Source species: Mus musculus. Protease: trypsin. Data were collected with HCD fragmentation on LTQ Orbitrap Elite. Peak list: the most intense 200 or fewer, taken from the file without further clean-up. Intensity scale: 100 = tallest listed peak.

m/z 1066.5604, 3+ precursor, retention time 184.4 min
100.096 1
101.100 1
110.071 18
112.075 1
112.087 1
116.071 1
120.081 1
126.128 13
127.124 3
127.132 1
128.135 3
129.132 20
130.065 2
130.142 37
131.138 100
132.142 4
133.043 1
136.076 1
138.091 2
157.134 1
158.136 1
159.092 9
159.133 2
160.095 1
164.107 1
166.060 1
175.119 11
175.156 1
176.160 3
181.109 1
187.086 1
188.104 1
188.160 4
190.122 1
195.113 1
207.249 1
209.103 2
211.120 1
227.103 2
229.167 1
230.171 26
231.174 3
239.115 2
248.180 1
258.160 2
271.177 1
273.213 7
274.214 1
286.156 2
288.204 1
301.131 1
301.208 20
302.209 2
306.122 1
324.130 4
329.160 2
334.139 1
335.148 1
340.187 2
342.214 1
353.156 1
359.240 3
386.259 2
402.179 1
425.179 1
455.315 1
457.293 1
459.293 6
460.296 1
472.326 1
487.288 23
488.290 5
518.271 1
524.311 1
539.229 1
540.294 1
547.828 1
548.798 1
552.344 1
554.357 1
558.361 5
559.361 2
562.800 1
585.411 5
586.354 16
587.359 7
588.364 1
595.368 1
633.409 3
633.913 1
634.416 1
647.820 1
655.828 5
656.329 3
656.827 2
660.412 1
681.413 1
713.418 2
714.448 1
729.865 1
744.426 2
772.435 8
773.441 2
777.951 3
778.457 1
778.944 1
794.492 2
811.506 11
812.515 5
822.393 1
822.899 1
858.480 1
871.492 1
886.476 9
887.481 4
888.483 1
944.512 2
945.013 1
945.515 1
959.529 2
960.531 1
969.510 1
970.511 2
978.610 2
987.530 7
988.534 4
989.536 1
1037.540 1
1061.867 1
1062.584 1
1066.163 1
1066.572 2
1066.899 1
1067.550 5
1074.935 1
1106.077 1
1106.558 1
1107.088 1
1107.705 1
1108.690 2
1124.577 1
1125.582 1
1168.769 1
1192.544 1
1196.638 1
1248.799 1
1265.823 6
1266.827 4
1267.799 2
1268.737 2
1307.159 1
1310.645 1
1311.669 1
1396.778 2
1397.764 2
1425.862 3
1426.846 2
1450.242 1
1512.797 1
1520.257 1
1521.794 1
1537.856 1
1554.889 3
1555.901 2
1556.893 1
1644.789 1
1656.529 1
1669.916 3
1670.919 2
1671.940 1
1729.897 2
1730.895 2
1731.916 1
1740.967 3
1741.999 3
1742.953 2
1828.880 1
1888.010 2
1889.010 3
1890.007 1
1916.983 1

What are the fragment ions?
175.119 is y1; 288.204 is y2; 359.240 is y3; 472.326 is y4; 585.411 is y5; 714.448 is y6; 811.506 is y7; 1168.769 is y8; 1265.823 is y9; 633.409 is y9^2; 1425.862 is y10; 713.418 is y10^2; 1554.889 is y11; 777.951 is y11^2; 1669.916 is y12; 1740.967 is y13; 1888.010 is y14; 944.512 is y14^2; 1037.540 is y16^2; 1106.077 is y17^2; 301.208 is b1; 487.288 is b2; 586.354 is b3; 772.435 is b4; 886.476 is b5; 987.530 is b6; 1124.577 is b7; 562.800 is b7^2; 1310.645 is b9; 655.828 is b9^2; 822.393 is b12^2; 1307.159 is b18^2; 271.177 is y2-17; 342.214 is y3-17; 794.492 is y7-17; 1248.799 is y9-17; 1537.856 is y11-17; 969.510 is b6-18; 970.511 is b6-17; 1106.558 is b7-18; 273.213 is a1; 459.293 is a2; 558.361 is a3; 858.480 is a5; 959.529 is a6; 181.109 is internal HA-28; 209.103 is internal HA; 211.120 is internal TH-28; 227.103 is internal PE; 239.115 is internal TH; 258.160 is internal WV-28; 286.156 is internal WV; 301.131 is internal WN; 324.130 is internal HAD; 334.139 is internal ADF; 335.148 is internal NTH-18; 340.187 is internal PEL; 353.156 is internal NTH; 402.179 is internal WNT; 425.179 is internal THAD; 455.315 is internal PK(tmt); 524.311 is internal PELLA; 681.413 is internal PK(tmt)PE; 110.071 is Imm-H; 112.087 is Imm-R-17; 120.081 is Imm-F; 133.043 is Imm-C(cam); 159.092 is Imm-W; 230.171 is cleaved tag; 126.128 is reporter ion; 127.124 is reporter ion; 127.132 is reporter ion; 128.135 is reporter ion; 129.132 is reporter ion; 130.142 is reporter ion; 131.138 is reporter ion; 132.142 is reporter ion iso1; 160.095 is Imm-W iso1; 231.174 is cleaved tag iso1; 274.214 is a1 iso1; 302.209 is b1 iso1; 460.296 is a2 iso1; 488.290 is b2 iso1; 559.361 is a3 iso1; 587.359 is b3 iso1; 588.364 is b3 iso2; 633.913 is y9^2 iso1; 634.416 is y9^2 iso2; 656.329 is b9^2 iso1; 656.827 is b9^2 iso2; 773.441 is b4 iso1; 778.457 is y11^2 iso1; 812.515 is y7 iso1; 822.899 is b12^2 iso1; 887.481 is b5 iso1; 888.483 is b5 iso2; 945.013 is y14^2 iso1; 945.515 is y14^2 iso2; 960.531 is a6 iso1; 988.534 is b6 iso1; 989.536 is b6 iso2; 1125.582 is b7 iso1; 1266.827 is y9 iso1; 1555.901 is y11 iso1; 1556.893 is y11 iso2; 1670.919 is y12 iso1; 1889.010 is y14 iso1; 1890.007 is y14 iso2

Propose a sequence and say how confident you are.
(tmt)-AWVWNTHADFADEC(cam)PK(tmt)PELLAIR [99%]

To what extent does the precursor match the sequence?
With a calculated m/z of 1066.5584, the error comes to +1.9 ppm.